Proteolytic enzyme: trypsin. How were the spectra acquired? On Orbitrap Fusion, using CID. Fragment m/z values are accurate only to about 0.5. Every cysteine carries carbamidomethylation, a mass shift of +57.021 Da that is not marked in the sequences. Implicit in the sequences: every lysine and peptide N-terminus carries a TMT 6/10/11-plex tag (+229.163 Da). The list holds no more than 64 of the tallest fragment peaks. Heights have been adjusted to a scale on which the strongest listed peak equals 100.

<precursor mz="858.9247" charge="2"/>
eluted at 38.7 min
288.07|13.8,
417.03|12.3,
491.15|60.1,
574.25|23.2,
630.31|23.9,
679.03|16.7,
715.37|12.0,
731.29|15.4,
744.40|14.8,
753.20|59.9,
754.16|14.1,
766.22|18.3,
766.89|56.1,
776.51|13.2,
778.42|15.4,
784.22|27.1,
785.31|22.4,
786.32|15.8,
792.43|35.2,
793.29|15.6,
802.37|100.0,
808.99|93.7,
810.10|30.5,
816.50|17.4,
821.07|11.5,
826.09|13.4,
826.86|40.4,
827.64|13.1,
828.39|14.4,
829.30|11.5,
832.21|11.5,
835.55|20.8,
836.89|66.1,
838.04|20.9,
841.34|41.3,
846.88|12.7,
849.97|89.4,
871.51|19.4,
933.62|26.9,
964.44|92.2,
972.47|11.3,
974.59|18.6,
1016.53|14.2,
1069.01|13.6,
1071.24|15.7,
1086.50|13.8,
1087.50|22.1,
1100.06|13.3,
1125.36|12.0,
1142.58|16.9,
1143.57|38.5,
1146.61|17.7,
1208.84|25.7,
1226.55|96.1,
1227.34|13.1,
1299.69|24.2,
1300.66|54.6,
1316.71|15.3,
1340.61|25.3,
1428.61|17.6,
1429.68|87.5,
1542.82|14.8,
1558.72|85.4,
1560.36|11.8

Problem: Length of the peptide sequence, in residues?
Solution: The peptide is 14 residues long.

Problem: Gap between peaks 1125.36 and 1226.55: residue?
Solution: Between the peaks lies a gap of 101.19, matching threonine (T), for which the residue mass is 101.05.

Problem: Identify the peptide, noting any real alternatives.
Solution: FGGTSVADFDAMNR
Conf.: 99%

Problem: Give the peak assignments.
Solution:
491.15 y4
574.25 b4-18
753.20 y6
754.16 y6+i
778.42 b6
849.97 prec-18^2
964.44 b8
1125.36 y10
1226.55 y11
1340.61 y13
1428.61 b12

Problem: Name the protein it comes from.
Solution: Lysine-sensitive aspartokinase 3 (lysC, P08660), residues 9 to 22.

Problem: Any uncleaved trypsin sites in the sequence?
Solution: No missed sites.